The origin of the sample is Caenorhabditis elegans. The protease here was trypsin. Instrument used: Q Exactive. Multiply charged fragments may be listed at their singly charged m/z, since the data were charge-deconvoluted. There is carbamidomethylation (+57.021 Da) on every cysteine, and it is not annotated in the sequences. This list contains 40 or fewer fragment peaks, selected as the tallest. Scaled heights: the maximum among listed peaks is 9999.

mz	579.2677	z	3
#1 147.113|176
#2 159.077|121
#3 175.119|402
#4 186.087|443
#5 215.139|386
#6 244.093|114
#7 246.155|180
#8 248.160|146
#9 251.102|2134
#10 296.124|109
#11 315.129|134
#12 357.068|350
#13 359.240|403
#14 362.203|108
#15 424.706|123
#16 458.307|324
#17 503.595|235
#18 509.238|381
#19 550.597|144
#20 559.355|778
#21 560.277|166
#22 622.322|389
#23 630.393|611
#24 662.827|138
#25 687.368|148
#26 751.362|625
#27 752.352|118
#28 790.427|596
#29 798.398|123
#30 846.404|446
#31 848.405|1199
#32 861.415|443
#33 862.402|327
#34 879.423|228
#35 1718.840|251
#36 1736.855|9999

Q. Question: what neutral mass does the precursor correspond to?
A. 1734.781 Da, i.e. (m/z − 1.00728) × 3.

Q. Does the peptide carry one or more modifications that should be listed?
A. No, there is none to report.

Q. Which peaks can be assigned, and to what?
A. 559.355 [y5], 630.393 [y6], 790.427 [y7], 186.087 [b2], 359.240 [y3], 175.119 [y1], 458.307 [y4], 246.155 [y2], 315.129 [b3]

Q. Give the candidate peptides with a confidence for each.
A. ANEEAGDGTTCATVLAR
Conf.: near certain, 99%